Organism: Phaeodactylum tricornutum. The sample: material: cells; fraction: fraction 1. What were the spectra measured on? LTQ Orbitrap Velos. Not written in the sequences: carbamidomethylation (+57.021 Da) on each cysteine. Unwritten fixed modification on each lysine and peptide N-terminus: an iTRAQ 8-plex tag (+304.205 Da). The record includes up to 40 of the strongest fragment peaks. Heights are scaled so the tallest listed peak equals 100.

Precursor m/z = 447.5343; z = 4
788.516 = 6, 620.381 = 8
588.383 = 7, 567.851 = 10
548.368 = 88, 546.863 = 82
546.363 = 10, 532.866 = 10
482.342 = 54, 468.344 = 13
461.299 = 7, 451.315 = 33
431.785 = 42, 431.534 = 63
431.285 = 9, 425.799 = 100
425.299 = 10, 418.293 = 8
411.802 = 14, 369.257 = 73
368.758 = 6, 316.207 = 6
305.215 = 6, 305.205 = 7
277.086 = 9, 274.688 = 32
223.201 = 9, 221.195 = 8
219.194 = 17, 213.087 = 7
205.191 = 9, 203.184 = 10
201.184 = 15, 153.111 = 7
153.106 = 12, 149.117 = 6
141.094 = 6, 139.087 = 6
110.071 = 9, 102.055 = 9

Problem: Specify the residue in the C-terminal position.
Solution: That is lysine (K).

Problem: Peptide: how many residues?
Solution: Length: 7 residues.

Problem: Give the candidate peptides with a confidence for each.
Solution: KLLEM(ox)PK
ID confidence: very high, 99%
Next best: none in contention

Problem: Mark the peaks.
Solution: E immonium (102.055), y2^2+ (274.688), internal-EM(ox) (277.086), tag ion (305.215), b1^2+ (369.257), b2^2+ (425.799), p-64^4+ (431.534), p-64^4+ isotope (431.785), y1 (451.315), b3^2+ (482.342), b4^2+ (546.863), y2 (548.368), b5^2+ (620.381)

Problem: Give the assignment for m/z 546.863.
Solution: The m/z 546.863 peak is b4^2+, meaning the first 4 residues (KLLE), charge 2+.

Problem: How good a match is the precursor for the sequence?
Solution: The deviation from the calculated m/z of 447.5361 is -4.1 ppm.

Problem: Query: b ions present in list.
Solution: b1, b2, b3, b4 and b5.